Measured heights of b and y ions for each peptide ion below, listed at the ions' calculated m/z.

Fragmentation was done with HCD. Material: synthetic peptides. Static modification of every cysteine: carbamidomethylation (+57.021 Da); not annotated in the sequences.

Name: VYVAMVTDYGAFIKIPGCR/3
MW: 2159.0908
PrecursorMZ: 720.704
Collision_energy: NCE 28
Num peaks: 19
175.119 128 y1
263.139 978 b2
362.207 319 b3
433.245 106 b4
489.224 595 y4
564.285 128 b5
602.308 149 y5
641.342 202 y11++
698.856 149 y12++
730.403 159 y6
749.380 765 y13++
798.914 595 y14++
843.487 85 y7
864.434 670 y15++
899.953 999 y16++
949.487 839 y17++
990.555 128 y8
1031.018 96 y18++
1118.614 128 y10

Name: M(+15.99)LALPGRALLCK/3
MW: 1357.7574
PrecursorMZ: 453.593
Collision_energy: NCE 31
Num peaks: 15
147.113 110 y1
261.127 110 b2
307.143 130 y2
332.164 70 b3
409.239 20 y7++
420.228 30 y3
457.766 999 y8++
514.308 230 y9++
533.312 10 y4
549.826 340 y10++
604.349 20 y5
606.368 90 y11++
817.471 20 y7
914.524 230 y8
1027.608 10 y9

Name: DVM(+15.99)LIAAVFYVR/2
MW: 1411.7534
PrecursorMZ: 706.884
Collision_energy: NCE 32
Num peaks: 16
175.119 70 y1
215.103 100 b2
274.187 30 y2
362.138 769 b3
437.251 60 y3
475.222 280 b4
584.319 140 y4
588.306 50 b5
659.343 30 b6
683.388 150 y5
730.380 20 b7
754.425 340 y6
825.462 999 y7
938.546 480 y8
1051.630 270 y9
1198.665 30 y10

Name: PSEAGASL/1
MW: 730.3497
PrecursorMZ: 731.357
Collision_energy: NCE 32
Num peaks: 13
132.102 20 y1
185.092 410 b2
219.134 200 y2
290.171 40 y3
314.135 999 b3
347.193 50 y4
385.172 889 b4
418.230 130 y5
442.193 280 b5
513.230 619 b6
547.272 70 y6
600.262 300 b7
634.304 40 y7

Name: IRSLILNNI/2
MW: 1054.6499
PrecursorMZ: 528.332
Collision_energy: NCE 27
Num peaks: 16
132.102 100 y1
246.145 250 y2
270.192 40 b2
292.200 20 b5++
348.742 50 b6++
360.188 90 y3
405.763 70 b7++
462.785 140 b8++
470.309 160 b4
473.272 50 y4
583.393 999 b5
586.356 10 y5
696.477 749 b6
810.520 719 b7
924.562 340 b8
942.573 20 y8

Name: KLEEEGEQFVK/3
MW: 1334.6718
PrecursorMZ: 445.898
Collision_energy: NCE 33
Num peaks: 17
147.113 999 y1
197.128 31 y3++
242.186 271 b2
246.181 406 y2
261.158 21 y4++
371.229 291 b3
393.250 458 y3
500.271 447 b4
521.308 385 y4
629.314 156 b5
650.351 187 y5
686.336 177 b6
707.372 427 y6
815.378 83 b7
836.415 21 y7
943.437 62 b8
1090.505 21 b9

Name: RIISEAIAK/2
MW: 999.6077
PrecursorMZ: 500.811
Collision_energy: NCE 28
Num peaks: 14
147.113 430 y1
218.150 639 y2
331.234 70 y3
335.698 80 b6++
383.277 30 b3
392.240 50 b7++
402.271 100 y4
599.351 270 b5
618.346 20 y6
670.388 799 b6
731.430 20 y7
783.472 999 b7
844.514 50 y8
854.509 679 b8

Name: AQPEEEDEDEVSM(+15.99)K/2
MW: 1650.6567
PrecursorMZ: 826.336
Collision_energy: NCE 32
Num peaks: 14
147.113 40 y1
200.103 350 b2
294.148 60 y2
381.180 240 y3
480.249 90 y4
609.291 100 y5
724.318 80 y6
726.788 999 y12++
853.361 90 y7
968.388 130 y8
1097.430 130 y9
1226.473 230 y10
1355.516 100 y11
1452.568 330 y12

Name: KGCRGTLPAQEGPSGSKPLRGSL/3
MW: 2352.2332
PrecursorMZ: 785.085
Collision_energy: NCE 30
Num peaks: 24
387.208 100 b7++
435.734 100 b8++
471.253 300 b9++
535.282 500 b10++
549.817 599 y11++
578.328 999 y12++
599.803 500 b11++
628.314 599 b12++
642.393 799 y6
642.849 300 y13++
706.878 200 y14++
773.409 699 b7
790.923 400 y16++
856.431 300 b17++
857.520 100 y8
914.542 300 y9
941.499 300 b9
1001.574 200 y10
1069.557 200 b10
1098.627 400 y11
1155.648 500 y12
1198.600 200 b11
1255.621 200 b12
1284.691 200 y13

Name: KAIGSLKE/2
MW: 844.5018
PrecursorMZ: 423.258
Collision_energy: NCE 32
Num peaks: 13
148.060 619 y1
200.139 190 b2
276.155 999 y2
313.223 238 b3
370.245 48 b4
389.239 190 y3
457.277 238 b5
476.271 143 y4
533.293 666 y5
570.361 523 b6
646.377 714 y6
698.456 95 b7
717.414 857 y7